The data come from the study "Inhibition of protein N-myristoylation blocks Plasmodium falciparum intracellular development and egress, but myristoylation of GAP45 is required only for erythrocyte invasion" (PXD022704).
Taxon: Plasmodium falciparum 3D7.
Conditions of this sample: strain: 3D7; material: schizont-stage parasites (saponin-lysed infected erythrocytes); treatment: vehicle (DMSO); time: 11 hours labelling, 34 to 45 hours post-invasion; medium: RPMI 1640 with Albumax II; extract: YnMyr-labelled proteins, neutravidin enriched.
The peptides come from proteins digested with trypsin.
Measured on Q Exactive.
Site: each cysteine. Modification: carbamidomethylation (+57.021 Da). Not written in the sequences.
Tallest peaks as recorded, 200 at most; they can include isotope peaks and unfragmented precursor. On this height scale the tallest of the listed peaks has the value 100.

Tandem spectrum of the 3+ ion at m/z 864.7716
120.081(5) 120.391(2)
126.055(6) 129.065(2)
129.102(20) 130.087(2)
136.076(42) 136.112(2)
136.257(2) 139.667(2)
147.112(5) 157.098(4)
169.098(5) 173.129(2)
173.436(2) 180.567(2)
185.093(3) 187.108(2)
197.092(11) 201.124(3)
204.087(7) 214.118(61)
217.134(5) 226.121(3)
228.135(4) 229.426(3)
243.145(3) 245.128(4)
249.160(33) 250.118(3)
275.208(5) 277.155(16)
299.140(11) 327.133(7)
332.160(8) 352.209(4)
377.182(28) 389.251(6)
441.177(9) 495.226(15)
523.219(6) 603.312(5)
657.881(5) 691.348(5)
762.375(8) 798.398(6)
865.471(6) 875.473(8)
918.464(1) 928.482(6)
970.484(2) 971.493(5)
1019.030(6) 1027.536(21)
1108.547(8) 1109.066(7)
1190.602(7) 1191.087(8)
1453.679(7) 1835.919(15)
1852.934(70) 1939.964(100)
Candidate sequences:
#1 VNYYISPFYDENSIKQEINKK - fairly confident
Error: +0.8 ppm
Share of listed intensity explained: 76%
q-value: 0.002
Protein: Merozoite surface protein P92 (PF92, Q8ID66)
Neutral mass: 2591.293 Da
Residues whose order the peaks leave open: V1-N2, Y4-I5, P7-I18
Assignments: 120.081 imm. F, 129.102 y1-H2O, 130.087 y1-NH3, 136.076 imm. Y, 147.112 y1, 157.098 internal SP-CO, 173.129 internal IS-CO, 185.093 internal SP, 197.092 b2-NH3, 201.124 internal IS, 214.118 b2, 217.134 internal PF-CO, 228.135 internal IN, 243.145 internal NK, 245.128 internal PF, 249.160 internal YI-CO, 275.208 y2, 277.155 internal YI, 299.140 internal YY-CO, 327.133 internal YY, 332.160 internal SPF, 377.182 b3, 389.251 y3, 441.177 internal NYY, 495.226 internal SPFY, 523.219 b4-NH3, 918.464 y15-NH3²⁺, 970.484 y16²⁺, 1108.547 y18²⁺, 1835.919 y15-NH3, 1852.934 y15, 1939.964 y16